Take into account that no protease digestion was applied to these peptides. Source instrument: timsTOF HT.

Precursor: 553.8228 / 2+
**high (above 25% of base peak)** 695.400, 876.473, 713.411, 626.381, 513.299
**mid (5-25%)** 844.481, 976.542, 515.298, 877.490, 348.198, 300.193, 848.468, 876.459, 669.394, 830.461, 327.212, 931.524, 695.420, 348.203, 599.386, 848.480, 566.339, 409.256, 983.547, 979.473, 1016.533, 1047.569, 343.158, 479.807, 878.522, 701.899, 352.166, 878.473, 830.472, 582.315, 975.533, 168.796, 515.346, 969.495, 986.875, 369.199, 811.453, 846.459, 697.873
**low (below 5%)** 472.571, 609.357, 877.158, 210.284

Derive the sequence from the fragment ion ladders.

Taking the precursor at m/z 553.8228 with its charge of 2+, we get a neutral mass of 1105.631 Da.

Series: b; read from: N-terminus; start: a proton (1.007):
b? 327.212: +326.205 = an open gap
b? 513.299: +186.087 = W
b? 626.381: +113.082 = L/I
b? 713.411: +87.030 = S
b? 876.473: +163.062 = Y
b? 975.533: +99.060 = V
From the end of the b ladder to the whole peptide (MH+, less water): 113.09 = L/I

That gives <326.205>WLSYVL; these steps do not settle the rest. I and L are not distinguished.

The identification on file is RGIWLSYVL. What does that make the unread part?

- RGI: calculated 326.207, observed 326.205
Peptide mass: 1105.628 Da (calculated).

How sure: 98%
Labelled peaks: 327.21 (b3), 348.20 (b6-H2O^2+), 513.30 (b4), 609.36 (b5-NH3), 626.38 (b5), 695.40 (b6-H2O), 713.41 (b6), 848.48 (a7), 876.47 (b7), 975.53 (b8)